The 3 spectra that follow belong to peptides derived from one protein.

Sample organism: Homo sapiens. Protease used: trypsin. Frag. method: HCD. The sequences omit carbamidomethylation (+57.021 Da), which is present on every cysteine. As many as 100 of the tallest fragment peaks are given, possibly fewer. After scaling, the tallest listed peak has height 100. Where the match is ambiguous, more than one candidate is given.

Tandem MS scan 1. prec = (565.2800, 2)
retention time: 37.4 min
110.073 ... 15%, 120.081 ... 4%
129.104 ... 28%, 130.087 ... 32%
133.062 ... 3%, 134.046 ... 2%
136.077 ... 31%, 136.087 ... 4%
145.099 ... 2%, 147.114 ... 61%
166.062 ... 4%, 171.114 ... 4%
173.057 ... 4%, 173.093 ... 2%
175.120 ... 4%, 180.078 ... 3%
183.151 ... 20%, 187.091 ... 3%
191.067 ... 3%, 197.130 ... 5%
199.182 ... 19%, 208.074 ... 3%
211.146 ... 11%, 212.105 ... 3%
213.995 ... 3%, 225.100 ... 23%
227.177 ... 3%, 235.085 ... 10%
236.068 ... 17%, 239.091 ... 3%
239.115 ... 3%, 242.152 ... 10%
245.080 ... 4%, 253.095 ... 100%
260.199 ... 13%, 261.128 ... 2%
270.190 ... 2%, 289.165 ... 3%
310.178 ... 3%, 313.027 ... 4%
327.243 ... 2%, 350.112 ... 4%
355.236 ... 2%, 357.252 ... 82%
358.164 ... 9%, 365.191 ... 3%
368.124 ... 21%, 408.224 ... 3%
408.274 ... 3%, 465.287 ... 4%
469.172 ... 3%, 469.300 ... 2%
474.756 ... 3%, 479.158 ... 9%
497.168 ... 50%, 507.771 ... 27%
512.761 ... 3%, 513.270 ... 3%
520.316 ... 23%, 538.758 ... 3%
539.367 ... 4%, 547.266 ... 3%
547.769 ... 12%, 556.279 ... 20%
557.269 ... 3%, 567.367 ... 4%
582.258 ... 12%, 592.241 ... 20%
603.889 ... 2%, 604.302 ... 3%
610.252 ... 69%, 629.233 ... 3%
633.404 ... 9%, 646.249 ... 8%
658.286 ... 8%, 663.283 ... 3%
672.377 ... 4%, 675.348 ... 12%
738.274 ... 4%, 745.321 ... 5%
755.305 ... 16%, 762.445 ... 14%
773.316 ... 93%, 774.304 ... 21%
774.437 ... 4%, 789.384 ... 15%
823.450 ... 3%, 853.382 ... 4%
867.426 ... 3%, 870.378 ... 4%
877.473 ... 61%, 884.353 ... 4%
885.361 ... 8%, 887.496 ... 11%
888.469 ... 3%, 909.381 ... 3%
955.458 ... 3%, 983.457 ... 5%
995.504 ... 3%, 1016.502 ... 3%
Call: N(+0.98)HDEIYPIK (fairly confident)
Interpreted peaks: imm. H = 110.073, y1-H2O+ = 129.104, y1-NH3+ = 130.087, imm. Y = 136.077, y1+ = 147.114, int. PI-CO = 183.151, int. PI = 211.146, a2+ = 225.100, b2-H2O+ = 235.085, b2-NH3+ = 236.068, int. DE = 245.080, b2+ = 253.095, y2+ = 260.199, int. YP = 261.128, b3-H2O+ = 350.112, y3+ = 357.252, int. DEI = 358.164, b3+ = 368.124, a4+ = 469.172, b4-H2O+ = 479.158, b4+ = 497.168, y8++ = 507.771, y4+ = 520.316, prec-H2O++ = 556.279, a5+ = 582.258, b5-H2O+ = 592.241, b5+ = 610.252, y5+ = 633.404, a6+ = 745.321, b6-H2O+ = 755.305, y6+ = 762.445, b6+ = 773.316, b7+ = 870.378, y7+ = 877.473, a8+ = 955.458, b8+ = 983.457

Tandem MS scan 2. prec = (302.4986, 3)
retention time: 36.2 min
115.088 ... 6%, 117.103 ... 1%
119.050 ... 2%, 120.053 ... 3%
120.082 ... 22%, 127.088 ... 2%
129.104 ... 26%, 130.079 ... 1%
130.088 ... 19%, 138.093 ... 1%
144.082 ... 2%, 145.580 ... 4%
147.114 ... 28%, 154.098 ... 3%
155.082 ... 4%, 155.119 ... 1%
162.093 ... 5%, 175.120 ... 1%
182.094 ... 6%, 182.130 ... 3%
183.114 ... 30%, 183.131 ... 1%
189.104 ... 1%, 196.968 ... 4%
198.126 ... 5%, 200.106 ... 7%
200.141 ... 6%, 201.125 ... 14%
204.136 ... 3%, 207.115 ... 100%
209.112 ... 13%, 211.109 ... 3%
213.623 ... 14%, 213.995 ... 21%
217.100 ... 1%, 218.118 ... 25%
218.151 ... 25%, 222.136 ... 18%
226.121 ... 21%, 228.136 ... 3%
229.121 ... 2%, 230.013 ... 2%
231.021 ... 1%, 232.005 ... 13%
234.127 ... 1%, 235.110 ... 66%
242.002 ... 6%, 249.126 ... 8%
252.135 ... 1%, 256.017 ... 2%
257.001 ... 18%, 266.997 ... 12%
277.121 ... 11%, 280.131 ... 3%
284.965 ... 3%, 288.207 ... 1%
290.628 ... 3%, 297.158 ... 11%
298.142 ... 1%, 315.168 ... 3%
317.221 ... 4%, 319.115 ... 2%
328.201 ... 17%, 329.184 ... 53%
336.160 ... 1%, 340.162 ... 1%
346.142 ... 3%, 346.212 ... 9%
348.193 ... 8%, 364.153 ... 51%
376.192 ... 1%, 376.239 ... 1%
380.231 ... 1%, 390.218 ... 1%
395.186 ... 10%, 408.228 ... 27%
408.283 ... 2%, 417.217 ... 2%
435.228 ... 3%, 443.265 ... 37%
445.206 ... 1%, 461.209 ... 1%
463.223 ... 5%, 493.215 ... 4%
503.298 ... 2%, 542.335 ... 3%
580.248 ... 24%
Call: SFEVPQAK (confident)
Interpreted peaks: imm. F = 120.082, y1-H2O+ = 129.104, y1-NH3+ = 130.088, y1+ = 147.114, int. PQ-CO = 198.126, int. QA = 200.106, y2-H2O+ = 200.141, y2-NH3+ = 201.125, a2+ = 207.115, int. EV-H2O = 211.109, y4-NH3++ = 213.623, b2-H2O+ = 217.100, y2+ = 218.151, y4++ = 222.136, int. PQ = 226.121, int. EV = 229.121, b2+ = 235.110, int. FE-CO = 249.126, int. FE = 277.121, int. PQA = 297.158, y3-H2O+ = 328.201, y3-NH3+ = 329.184, a3+ = 336.160, b3-H2O+ = 346.142, y3+ = 346.212, b3+ = 364.153, int. FEV = 376.192, a4+ = 435.228, y4+ = 443.265, b4+ = 463.223, y5+ = 542.335

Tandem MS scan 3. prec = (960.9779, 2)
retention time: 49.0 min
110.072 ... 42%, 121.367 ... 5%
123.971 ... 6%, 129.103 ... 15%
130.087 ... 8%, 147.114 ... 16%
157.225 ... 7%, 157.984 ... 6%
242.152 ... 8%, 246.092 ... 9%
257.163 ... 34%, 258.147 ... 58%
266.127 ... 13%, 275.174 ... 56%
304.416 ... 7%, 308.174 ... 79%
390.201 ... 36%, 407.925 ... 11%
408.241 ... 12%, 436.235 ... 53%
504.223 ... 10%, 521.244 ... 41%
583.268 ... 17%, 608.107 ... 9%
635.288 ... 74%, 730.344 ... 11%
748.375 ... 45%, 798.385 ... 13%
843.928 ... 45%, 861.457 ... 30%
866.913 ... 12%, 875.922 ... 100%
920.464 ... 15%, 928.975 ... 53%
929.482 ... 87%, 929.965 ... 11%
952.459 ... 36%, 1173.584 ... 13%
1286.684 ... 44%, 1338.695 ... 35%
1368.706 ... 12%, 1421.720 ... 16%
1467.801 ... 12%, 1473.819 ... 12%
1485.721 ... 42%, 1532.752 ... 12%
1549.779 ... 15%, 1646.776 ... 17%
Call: VAHQM(+15.99)FTQTLLNMDQK (confident)
Interpreted peaks: imm. H = 110.072, y1-H2O+ = 129.103, y1-NH3+ = 130.087, y1+ = 147.114, int. NM = 246.092, y2-H2O+ = 257.163, y2-NH3+ = 258.147, int. HQ = 266.127, y2+ = 275.174, b3+ = 308.174, y3+ = 390.201, a4+ = 408.241, b4+ = 436.235, y4-NH3+ = 504.223, y4+ = 521.244, b5+ = 583.268, y5+ = 635.288, b6+ = 730.344, y6+ = 748.375, y13-H2O++ = 798.385, y14-CH4SO++ = 843.928, y7+ = 861.457, y14-H2O++ = 866.913, y14++ = 875.922, prec-CH4SO++ = 928.975, prec-CH4SO++ iso1 = 929.482, prec-NH3++ = 952.459, b10+ = 1173.584, b11+ = 1286.684, y11+ = 1338.695, y12-CH4SO+ = 1421.720, y12+ = 1485.721, y13-CH4SO+ = 1549.779, b14+ = 1646.776

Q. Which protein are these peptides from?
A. Caspase-5 (CASP5, P51878).

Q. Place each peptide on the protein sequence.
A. VAHQMFTQTLLNMDQK (124-139), NHDEIYPIK (178-186), SFEVPQAK (406-413).

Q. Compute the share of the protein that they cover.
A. Together they cover 33 out of 434 residues (8%).